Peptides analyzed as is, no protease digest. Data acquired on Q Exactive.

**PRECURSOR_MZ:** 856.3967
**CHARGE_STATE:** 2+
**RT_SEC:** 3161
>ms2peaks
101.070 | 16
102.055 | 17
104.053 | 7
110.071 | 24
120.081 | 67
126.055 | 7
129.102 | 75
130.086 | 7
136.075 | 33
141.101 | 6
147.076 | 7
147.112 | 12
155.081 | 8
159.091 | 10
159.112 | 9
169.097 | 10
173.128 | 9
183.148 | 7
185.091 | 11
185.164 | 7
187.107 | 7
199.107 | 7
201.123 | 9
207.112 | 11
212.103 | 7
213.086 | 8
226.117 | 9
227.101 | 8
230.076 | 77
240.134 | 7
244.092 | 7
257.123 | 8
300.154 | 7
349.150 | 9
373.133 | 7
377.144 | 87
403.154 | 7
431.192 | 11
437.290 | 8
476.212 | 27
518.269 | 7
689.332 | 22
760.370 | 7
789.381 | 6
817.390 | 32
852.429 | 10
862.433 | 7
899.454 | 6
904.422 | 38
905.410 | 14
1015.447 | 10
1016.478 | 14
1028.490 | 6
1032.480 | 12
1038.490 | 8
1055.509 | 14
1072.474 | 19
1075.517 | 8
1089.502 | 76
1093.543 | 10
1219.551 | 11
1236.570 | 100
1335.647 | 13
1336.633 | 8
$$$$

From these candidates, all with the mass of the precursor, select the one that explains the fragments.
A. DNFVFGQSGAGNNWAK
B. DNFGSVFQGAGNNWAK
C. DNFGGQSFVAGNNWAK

DNFVFGQSGAGNNWAK (A). b and y ions matched: 13 for A, 8 for B and 8 for C.

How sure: 0.99
Peak annotations: 147.112: y1; 518.269: y4; 689.332: y6; 760.370: y7; 817.390: y8; 904.422: y9; 1032.480: y10; 1089.502: y11; 1236.570: y12; 1335.647: y13; 230.076: b2; 377.144: b3; 476.212: b4; 129.102: y1-H2O; 130.086: y1-NH3; 201.123: y2-NH3; 1015.447: y10-NH3; 1072.474: y11-NH3; 1219.551: y12-NH3; 349.150: a3; 101.070: imm. Q; 120.081: imm. F; 159.091: imm. W